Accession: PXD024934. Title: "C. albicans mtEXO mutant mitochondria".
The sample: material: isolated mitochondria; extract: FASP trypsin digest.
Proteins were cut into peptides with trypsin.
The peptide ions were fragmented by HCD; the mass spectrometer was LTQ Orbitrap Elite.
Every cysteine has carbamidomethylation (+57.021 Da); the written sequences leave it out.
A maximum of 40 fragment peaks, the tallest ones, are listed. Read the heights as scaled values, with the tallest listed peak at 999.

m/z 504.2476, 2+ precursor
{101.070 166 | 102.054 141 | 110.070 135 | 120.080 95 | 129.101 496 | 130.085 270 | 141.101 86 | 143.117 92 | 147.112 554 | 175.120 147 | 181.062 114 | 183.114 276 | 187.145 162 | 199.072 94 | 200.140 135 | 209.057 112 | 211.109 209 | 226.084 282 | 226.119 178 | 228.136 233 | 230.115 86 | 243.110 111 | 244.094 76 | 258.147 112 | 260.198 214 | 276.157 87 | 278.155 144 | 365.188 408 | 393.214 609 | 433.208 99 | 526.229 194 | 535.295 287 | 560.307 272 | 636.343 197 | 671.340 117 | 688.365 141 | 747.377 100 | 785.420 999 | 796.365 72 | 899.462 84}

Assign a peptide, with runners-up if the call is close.
ENQTGISMK [high]

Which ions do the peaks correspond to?
101.070 imm. Q; 102.054 a1; 130.085 y1-17; 147.112 y1; 226.084 b2-18; 244.094 b2; 258.147 GIS internal; 278.155 y2; 365.188 y3; 535.295 y5; 636.343 y6; 747.377 y7-17

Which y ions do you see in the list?
y1, y2, y3, y5 and y6.

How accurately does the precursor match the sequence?
Compared with the calculated m/z (504.2449), the error amounts to +5.3 ppm.